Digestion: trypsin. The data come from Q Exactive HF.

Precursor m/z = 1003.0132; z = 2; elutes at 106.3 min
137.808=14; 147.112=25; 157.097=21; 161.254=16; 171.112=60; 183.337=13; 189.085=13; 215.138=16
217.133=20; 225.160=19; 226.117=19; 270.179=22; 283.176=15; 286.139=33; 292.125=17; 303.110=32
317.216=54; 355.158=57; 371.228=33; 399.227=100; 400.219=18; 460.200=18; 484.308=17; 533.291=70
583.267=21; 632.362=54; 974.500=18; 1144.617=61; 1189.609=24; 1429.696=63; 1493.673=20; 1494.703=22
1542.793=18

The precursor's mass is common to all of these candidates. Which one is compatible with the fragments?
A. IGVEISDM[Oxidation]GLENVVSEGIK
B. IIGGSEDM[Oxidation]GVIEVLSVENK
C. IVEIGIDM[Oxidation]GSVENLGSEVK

Candidate A: IGVEISDM[Oxidation]GLENVVSEGIK. Matched ions (b and y): 9 for A, 2 for B and 4 for C.

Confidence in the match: 99%
Fragment matches:
| m/z | ion |
|---|---|
| 147.11 | y1 |
| 157.10 | GV internal |
| 171.11 | b2 |
| 270.18 | b3 |
| 286.14 | GVE internal |
| 317.22 | y3 |
| 371.23 | a4 |
| 399.23 | b4 |
| 400.22 | NVVS internal |
| 533.29 | y5 |
| 632.36 | y6 |
| 974.50 | y9 |
| 1144.62 | y11 |
| 1429.70 | y14-CH4SO |
| 1542.79 | y15-CH4SO |